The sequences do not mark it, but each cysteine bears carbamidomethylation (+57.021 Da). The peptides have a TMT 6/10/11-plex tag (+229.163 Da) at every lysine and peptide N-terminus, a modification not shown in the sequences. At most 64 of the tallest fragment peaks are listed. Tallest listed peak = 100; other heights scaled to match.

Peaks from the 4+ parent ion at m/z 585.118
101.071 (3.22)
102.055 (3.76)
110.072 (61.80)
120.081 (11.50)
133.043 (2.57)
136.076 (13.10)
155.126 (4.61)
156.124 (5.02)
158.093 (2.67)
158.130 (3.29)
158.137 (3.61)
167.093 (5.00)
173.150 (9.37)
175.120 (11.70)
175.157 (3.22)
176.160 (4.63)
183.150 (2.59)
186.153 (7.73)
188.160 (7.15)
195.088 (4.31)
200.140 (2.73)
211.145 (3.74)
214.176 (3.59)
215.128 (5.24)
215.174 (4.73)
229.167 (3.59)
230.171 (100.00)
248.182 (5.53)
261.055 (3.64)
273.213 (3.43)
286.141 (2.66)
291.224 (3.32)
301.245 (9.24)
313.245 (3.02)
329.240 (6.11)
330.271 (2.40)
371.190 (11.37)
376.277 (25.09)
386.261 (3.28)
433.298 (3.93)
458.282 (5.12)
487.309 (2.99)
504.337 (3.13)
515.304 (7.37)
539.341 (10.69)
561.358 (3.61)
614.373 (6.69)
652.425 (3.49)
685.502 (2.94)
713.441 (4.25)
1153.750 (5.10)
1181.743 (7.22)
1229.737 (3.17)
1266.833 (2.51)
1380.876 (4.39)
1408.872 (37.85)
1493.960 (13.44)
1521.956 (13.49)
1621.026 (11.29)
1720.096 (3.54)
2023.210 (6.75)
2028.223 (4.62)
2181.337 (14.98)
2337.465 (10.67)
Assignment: VEGVVCKQVFKK
Confidence: strong
Modified residues: only the fixed ones
Calculated monoisotopic mass: 2336.4425 Da
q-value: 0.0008
Protein match: Retinol-binding protein 1 (RBP1, P09455)
Protein positions: 122-133
Taxon: Homo sapiens
Measured neutral mass: 2336.443 Da
Fragment assignments: 101.07 immonium Q, 102.06 immonium E, 120.08 immonium F, 133.04 immonium C(cam), 230.17 intact tag, 301.25 a1, 329.24 b1, 376.28 y1, 458.28 b2, 487.31 a3, 515.30 b3, 614.37 b4, 713.44 b5, 2337.47 p

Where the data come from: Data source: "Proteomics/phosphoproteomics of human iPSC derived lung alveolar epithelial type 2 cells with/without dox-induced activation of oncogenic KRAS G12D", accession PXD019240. Species of origin: Homo sapiens. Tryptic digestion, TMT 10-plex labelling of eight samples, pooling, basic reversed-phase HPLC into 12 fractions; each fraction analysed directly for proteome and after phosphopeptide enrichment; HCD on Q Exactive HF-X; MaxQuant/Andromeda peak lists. Recorded for this sample: strain: iPSC line with NKX2-1 GFP and SFTPC tdTomato reporters; material: iPSC-derived alveolar epithelial type 2 cells; genotype: doxycycline-inducible KRAS G12D in AAVS1; extract: whole proteome; tmt mix: doxycycline vs vehicle. Protease for the digest: trypsin. Run on Q Exactive HF-X. Fragment peaks have been charge-reduced to 1+ wherever their charge could be determined.